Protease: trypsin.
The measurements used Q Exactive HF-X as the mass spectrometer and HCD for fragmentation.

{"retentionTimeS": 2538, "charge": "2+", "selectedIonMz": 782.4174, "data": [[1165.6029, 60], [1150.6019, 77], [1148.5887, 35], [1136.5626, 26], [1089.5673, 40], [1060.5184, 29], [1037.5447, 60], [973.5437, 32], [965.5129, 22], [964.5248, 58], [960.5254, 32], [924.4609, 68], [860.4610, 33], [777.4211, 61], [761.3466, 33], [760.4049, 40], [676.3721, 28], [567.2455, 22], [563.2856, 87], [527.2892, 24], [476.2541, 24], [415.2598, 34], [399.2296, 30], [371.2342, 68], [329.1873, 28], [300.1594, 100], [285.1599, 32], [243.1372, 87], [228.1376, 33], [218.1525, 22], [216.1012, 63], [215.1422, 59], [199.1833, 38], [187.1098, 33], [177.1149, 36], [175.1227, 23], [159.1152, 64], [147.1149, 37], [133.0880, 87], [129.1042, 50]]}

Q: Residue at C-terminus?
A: Lysine (K)

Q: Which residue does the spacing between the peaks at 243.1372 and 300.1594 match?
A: With a residue mass of 57.0215, glycine (G) matches the gap of 57.0222.

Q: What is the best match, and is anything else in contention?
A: LEGVQLM[+15.9949]TISNNTK
Estimated confidence: very high, 99%

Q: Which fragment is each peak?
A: {"y1-H2O": 129.1042, "y1": 147.1149, "a2": 215.1422, "b2": 243.1372, "internal GVQ": 285.1599, "b3": 300.1594, "a4": 371.2342, "b4": 399.2296, "y4": 476.2541, "b5": 527.2892, "y5": 563.2856, "y6": 676.3721, "y7": 777.4211, "y8-CH4SO": 860.4610, "y8": 924.4609, "y9-CH4SO": 973.5437, "y9": 1037.5447, "y10": 1165.6029}

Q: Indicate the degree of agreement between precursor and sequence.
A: The calculated m/z equals 782.4060; accordingly, the error equals +14.6 ppm.

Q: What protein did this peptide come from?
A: Thiol peroxidase (tpx, A0AAW8R965, Carnobacterium divergens), residues 73 to 86; it is shared, with other genes numbering 1.

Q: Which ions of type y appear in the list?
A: y1, y4, y5, y6, y7, y8, y9 and y10.

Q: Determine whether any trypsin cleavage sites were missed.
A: Missed sites: 0.